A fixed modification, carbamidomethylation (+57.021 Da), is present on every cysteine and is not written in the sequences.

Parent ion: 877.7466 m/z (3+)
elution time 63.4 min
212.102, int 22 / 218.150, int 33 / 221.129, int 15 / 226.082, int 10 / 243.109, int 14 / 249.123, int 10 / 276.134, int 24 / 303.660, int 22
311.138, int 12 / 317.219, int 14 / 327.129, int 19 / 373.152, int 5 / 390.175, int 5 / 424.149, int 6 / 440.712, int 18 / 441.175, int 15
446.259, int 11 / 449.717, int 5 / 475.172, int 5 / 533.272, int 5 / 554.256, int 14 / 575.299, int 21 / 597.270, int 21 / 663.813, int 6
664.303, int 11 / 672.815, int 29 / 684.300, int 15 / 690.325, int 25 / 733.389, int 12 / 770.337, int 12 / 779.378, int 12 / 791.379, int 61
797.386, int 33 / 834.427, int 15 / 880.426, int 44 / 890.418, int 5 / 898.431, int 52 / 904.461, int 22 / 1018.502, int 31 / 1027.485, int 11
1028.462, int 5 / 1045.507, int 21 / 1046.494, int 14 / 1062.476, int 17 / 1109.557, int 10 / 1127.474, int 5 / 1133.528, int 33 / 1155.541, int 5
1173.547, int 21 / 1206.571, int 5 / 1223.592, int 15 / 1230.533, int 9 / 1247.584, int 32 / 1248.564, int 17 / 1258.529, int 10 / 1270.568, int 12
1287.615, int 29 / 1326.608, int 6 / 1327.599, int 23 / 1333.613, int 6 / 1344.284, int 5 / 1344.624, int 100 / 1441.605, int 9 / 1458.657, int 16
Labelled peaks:
y2	218.150
y3	317.219
y4	446.259
y5	575.299
y6	690.325
y7	791.379
y8	904.461
y9	1018.502
y10	1133.528
y11	1247.584
y12	1344.624
y12++	672.815
y13	1458.657
b5	597.270
b6	684.300
b7	797.386
b8	898.431
b8++	449.717
b9	1045.507
b10	1173.547
b11	1287.615
y11-NH3	1230.533
y12-H2O	1326.608
y12-NH3	1327.599
y12-H2O++	663.813
y12-NH3++	664.303
b5-CH4SO	533.272
b7-CH4SO	733.389
b7-H2O	779.378
b8-CH4SO	834.427
b8-H2O	880.426
b8-H2O++	440.712
b9-H2O	1027.485
b9-NH3	1028.462
b10-CH4SO	1109.557
b10-H2O	1155.541
b11-NH3	1270.568
NP internal	212.102
TF-CO internal	221.129
QN internal	243.109
TF internal	249.123
FQ internal	276.134
PND internal	327.129
FQN internal	390.175
NPND internal	441.175
PNDNL internal	554.256
Call: KSM[Oxidation]AYSLTFQNPNDNLTDEEVAK, probability 99%
Elemental formula: C112H175N29O42S
Theoretical neutral mass: 2630.2170 Da
Error: +0.4 ppm
Matched intensity: 84%
Species: Streptococcus mutans
Measured neutral mass: 2630.218 Da
Order taken from the database: K1-Y5, A22-K23

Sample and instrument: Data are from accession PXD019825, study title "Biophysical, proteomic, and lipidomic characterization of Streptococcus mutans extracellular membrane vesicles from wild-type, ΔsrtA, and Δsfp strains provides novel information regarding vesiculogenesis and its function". The material is from Streptococcus mutans serotype C. Experimental condition: material: cytoplasmic membrane; medium: Terleckyj defined medium; genotype: wild type. Digestion: trypsin. These spectra were measured on Q Exactive HF.